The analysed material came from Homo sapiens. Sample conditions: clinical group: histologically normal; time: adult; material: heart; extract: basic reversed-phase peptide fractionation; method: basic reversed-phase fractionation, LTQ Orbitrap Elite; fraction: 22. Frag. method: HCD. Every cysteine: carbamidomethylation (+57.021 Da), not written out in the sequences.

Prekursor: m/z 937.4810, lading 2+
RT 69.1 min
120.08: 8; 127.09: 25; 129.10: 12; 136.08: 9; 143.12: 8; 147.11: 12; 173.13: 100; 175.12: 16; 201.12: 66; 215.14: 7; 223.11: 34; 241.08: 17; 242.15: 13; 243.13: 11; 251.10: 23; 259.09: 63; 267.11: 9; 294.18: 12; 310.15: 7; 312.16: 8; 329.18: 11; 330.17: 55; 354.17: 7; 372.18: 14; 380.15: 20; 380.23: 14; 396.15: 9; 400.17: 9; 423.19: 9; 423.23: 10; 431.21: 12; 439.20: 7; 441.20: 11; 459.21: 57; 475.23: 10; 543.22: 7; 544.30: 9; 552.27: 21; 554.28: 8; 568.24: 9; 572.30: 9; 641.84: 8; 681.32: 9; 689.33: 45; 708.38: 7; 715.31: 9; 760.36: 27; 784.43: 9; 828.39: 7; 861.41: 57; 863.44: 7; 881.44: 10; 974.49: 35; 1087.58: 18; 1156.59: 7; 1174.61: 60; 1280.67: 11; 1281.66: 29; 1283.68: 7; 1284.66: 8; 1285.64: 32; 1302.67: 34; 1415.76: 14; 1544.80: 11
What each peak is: 173.13 (a2), 201.12 (b2), 259.09 (internal EE), 1174.61 (y10), 459.21 (b4), 861.41 (y7), 330.17 (b3), 689.33 (y5), 974.49 (y8), 1302.67 (y11), 1285.64 (y11-NH3), 760.36 (y6), 552.27 (y4), 1087.58 (y9), 241.08 (internal EE-H2O), 1415.76 (y12), 372.18 (internal IEE), 242.15 (internal IQ), 129.10 (y1-H2O), 294.18 (y2), 431.21 (a4), 147.11 (y1), 243.13 (internal IE), 329.18 (internal IQS), 1544.80 (y13), 441.20 (b4-H2O), 423.23 (y3), 396.15 (internal HEQ(deam)), 544.30 (y9(2+)), 267.11 (internal HE), 572.30 (b5), 1284.66 (y11-H2O), 312.16 (b3-H2O), 554.28 (b5-H2O), 120.08 (imm(F)), 1156.59 (y10-H2O), 439.20 (internal TAHE), 215.14 (internal IT), 543.22 (internal HEQ(deam)F), 708.38 (y12(2+)), 310.15 (internal TAH), 354.17 (internal IEE-H2O)
Putative peptide: SIEEIQSLITAHEQ(deam)FK - 99%
Calculated mass: 1872.9469 Da | Precursor mass error: +0.3 ppm | Bonds covered: 14 of 15 | From protein: Alpha-actinin-2 (ACTN2, P35609) | Location: 547-562 | Protein's organism: Homo sapiens